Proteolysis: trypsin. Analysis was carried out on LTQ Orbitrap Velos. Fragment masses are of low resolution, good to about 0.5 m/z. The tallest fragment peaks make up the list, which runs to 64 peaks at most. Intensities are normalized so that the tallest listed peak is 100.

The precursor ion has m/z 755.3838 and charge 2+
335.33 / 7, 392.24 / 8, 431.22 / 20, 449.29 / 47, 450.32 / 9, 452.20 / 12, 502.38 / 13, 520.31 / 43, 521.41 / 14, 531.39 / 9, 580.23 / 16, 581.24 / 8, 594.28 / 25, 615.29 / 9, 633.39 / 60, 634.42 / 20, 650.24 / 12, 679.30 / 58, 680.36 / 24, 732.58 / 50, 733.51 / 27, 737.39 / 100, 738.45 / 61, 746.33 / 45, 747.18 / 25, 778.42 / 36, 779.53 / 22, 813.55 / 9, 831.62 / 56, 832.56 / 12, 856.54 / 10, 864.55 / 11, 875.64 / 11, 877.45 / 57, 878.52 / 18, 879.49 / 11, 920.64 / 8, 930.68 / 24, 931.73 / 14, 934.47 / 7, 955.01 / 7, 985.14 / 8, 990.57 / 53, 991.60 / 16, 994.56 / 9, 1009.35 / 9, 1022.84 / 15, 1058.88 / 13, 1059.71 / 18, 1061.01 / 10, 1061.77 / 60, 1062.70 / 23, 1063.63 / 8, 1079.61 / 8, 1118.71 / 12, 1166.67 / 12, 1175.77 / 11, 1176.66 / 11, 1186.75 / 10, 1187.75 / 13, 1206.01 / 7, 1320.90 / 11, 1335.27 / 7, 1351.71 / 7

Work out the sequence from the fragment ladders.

The precursor m/z of 755.3838 at charge 2+ translates to a neutral mass of 1508.753 Da.

The y series goes from the C-terminus, and its starting value is water plus a proton (19.018):
y(n) 335.33: +316.31 = a gap, perhaps C(+57.02) + R
y(n) 392.24: +56.91 = G
y(n) 449.29: +57.05 = G
y(n) 520.31: +71.02 = A
y(n) 633.39: +113.08 = L/I
y(n) 732.58: +99.19 = V
y(n) 831.62: +99.04 = V
y(n) 930.68: +99.06 = V
y(n) 1320.90: +390.22 = a gap (residues unknown)
Remaining mass between the last y ion and MH+: 188.86 = a gap (residues unknown)

Reading the b ions from the N-terminus, with a proton (1.007) as the start:
b(n) 452.20: +451.19 = a gap (residues unknown)
b(n) 580.23: +128.03 = K/Q
b(n) 679.30: +99.07 = V
b(n) 778.42: +99.12 = V
b(n) 877.45: +99.03 = V
b(n) 990.57: +113.12 = L/I
b(n) 1061.77: +71.20 = A
b(n) 1118.71: +56.94 = G
b(n) 1175.77: +57.06 = G
Subtracting water and the last b ion from MH+: 315.98 = a gap, perhaps C(+57.02) + R

Given the precursor mass, the b ion at 452.20 and the y ion at 1320.90 break bonds that are 262.33 apart: a gap, perhaps D + F, or D + M(+15.99), or M + M, or V + Y

The steps fix [gap 188.86][gap 262.33](K/Q)VVVLAGG[gap 316.31], where a mass stands for residues that they leave open. I and L are not distinguished.

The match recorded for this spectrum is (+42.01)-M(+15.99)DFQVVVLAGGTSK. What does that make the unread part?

(+42.01)-M(+15.99) accounts for the 188.86 gap (calc. 189.046).
DF accounts for the 262.33 gap (calc. 262.095).
TSK accounts for the 316.31 gap (calc. 316.175).
Whole peptide: calculated 1508.754 Da, measured 1508.753.

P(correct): 99%
Fragment matches: 633.39 (y7); 1061.77 (b9); 679.30 (b5); 877.45 (b7); 831.62 (y9); 990.57 (b8); 732.58 (y8); 449.29 (y5); 746.33 (p-H2O^2); 520.31 (y6); 778.42 (b6); 733.51 (y8 iso1); 680.36 (b5 iso1); 930.68 (y10); 1062.70 (b9 iso1); 779.53 (b6 iso1); 634.42 (y7 iso1); 878.52 (b7 iso1); 991.60 (b8 iso1); 580.23 (b4); 931.73 (y10 iso1); 521.41 (y6 iso1); 502.38 (y6-H2O); 1187.75 (y12-H2O); 452.20 (b3); 832.56 (y9 iso1); 1118.71 (b10); 1175.77 (b11); 1320.90 (y13); 813.55 (y9-H2O); 450.32 (y5 iso1); 392.24 (y4); 581.24 (b4 iso1); 335.33 (y3)